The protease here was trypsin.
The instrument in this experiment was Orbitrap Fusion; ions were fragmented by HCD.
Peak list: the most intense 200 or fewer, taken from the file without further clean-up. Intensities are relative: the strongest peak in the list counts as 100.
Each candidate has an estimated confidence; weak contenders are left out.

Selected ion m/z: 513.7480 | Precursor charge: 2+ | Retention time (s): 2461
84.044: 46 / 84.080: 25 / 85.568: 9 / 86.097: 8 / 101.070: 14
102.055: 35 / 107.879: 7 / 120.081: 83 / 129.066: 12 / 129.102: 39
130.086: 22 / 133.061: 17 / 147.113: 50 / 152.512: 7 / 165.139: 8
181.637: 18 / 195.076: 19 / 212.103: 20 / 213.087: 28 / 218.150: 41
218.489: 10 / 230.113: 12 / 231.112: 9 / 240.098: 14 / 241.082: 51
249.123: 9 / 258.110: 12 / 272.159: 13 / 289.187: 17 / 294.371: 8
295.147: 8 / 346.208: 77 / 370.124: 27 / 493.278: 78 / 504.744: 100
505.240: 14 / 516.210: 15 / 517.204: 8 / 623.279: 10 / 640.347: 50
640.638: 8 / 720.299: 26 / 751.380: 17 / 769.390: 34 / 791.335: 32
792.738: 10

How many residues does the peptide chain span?
Length: 9 residues.

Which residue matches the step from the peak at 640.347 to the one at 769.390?
Subtraction gives 129.043, which matches the residue mass of glutamate (E) (129.043).

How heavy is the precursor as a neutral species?
The value is 1025.481 Da, the product of (m/z − 1.00728) and 2.

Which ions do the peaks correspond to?
y1 = 147.11, y2 = 218.15, y3 = 289.19, y4 = 346.21, y5 = 493.28, y6 = 640.35, y7 = 769.39, b2 = 258.11, y1-H2O = 129.10, y1-NH3 = 130.09, y3-NH3 = 272.16, y7-H2O = 751.38, b2-H2O = 240.10, b2-NH3 = 241.08, b3-NH3 = 370.12, b4-H2O = 516.21, b6-H2O = 720.30, b7-H2O = 791.34, a1 = 101.07, a2 = 230.11, precursor-H2O(2+) = 504.74, int. GA = 129.07, int. FF = 295.15, imm. E-H2O = 84.04, imm. K-NH3 = 84.08, imm. E = 102.06, imm. F = 120.08, precursor-H2O(2+) isotope = 505.24

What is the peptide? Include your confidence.
* QEEFFGAAK (prob. 99%)

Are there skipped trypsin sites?
No missed sites.

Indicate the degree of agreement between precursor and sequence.
Computed m/z 513.7482, giving -0.4 ppm error.

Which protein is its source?
Carotenoid 9,10(9',10')-cleavage dioxygenase 1 (CCD1, O65572), residues 127 to 135; number of other genes with the same peptide: 2.